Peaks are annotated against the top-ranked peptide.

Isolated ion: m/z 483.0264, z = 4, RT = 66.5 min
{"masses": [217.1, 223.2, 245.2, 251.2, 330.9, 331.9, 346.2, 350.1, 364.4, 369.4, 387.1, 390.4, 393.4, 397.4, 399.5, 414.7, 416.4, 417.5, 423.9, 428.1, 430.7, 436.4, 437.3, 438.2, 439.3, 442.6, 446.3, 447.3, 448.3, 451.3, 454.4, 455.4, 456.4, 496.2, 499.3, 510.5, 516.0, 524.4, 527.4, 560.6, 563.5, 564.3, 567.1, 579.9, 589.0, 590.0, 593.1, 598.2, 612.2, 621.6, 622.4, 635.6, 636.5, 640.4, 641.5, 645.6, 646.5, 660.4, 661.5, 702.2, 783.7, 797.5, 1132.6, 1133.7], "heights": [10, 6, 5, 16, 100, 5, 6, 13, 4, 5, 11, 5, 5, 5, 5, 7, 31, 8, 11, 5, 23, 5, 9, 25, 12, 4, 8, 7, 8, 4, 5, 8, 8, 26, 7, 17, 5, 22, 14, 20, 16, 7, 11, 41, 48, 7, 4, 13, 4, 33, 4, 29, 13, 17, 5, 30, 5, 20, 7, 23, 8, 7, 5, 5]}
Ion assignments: {"223.2": "a(2)", "251.2": "b(2)", "330.9": "y(5)²⁺", "346.2": "b(3)-H2O", "350.1": "y(8)³⁺", "364.4": "b(3)", "416.4": "y(3)", "417.5": "y(3) 13C", "430.7": "y(10)³⁺", "510.5": "b(8)²⁺", "524.4": "y(8)²⁺", "527.4": "b(4)", "560.6": "y(13)³⁺", "563.5": "y(4)", "564.3": "y(4) 13C", "567.1": "b(9)²⁺", "579.9": "y(9)-H2O²⁺ or b(14)-H2O³⁺", "589.0": "y(9)²⁺", "598.2": "y(14)³⁺", "635.6": "b(10)²⁺", "640.4": "b(5)", "641.5": "b(5) 13C", "645.6": "y(10)²⁺", "660.4": "y(5)", "661.5": "y(5) 13C", "702.2": "y(11)²⁺", "783.7": "y(12)²⁺", "797.5": "y(6)", "1132.6": "b(9)"}
Hits:
1) HLLYLLEHLHPFLQR, very strong, 99%
Elemental formula: C93H141N25O20
Monoisotopic mass: 1928.0785 Da
Error: -1.0 ppm
Matched intensity: 66%
Bonds covered: 12 of 14
From protein: Beta-1,4-galactosyltransferase (B4GALT4, F6RH18)
Residues: 136-150
Neutral mass: 1928.076 Da
Order taken from the database: L13-R15

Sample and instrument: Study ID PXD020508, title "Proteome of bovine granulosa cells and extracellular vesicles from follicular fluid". Taxonomy: Bos taurus. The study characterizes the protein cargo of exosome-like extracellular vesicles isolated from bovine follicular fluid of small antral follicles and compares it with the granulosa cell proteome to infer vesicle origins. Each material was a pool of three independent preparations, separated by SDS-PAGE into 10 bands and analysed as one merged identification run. Sample details: material: granulosa cells; setting: small antral follicles 3-6 mm; extract: SDS-PAGE 10 bands, in-gel trypsin digest. Digestion protease: trypsin. The mass spectrometer was LTQ Orbitrap Velos. MS2 resolution: low (0.5 m/z tolerance).